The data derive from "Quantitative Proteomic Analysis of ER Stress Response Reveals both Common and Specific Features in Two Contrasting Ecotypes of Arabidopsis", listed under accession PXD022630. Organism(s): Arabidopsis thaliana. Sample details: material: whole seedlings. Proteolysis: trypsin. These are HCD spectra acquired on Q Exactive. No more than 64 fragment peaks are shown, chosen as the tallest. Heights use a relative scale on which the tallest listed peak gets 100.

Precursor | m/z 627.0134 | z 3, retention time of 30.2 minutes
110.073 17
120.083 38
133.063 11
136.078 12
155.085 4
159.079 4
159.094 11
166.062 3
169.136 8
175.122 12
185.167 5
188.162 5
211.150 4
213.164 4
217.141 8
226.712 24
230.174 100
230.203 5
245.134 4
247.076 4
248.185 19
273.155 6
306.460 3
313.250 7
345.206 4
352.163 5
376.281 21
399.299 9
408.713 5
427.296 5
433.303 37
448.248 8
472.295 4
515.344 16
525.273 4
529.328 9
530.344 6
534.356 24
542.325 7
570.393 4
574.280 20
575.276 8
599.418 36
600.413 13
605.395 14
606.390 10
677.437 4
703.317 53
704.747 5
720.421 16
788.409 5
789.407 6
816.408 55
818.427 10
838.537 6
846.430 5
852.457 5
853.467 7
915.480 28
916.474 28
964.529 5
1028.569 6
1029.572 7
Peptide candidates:
- [TMT6plex]-DNDEIVLMDATGK[TMT6plex]	confident
Modified residues: a TMT 6/10/11-plex tag on the N-terminus and a TMT 6/10/11-plex tag on K13
Molecular formula: C74[13C]8H137N17[15N]2O28S
Error: +19.9 ppm
Backbone bonds with an ion: 11 of 12
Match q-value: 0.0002
Protein: Protein LURP-one-related 12 (At3g15810, Q9LVZ8)
Position in protein: 69-81
Measured neutral mass: 1878.018 Da
Order taken from the database: N2-D3
Interpreted peaks:
y1 +K[TMT6plex]: 376.28
y2 +G: 433.30
y3 +T: 534.36
y4 +A: 605.40
y5 +D: 720.42
y7 +LM: 964.53
b1 +[TMT6plex]-D: 345.21
b3 +ND: 574.28
b4 +E: 703.32
b5 +I: 816.41
b6 +V: 915.48
b7 +L: 1028.57
a5: 788.41
intact tag: 230.17
b3 isotope: 575.28
y4 isotope: 606.39
b6 isotope: 916.47
b7 isotope: 1029.57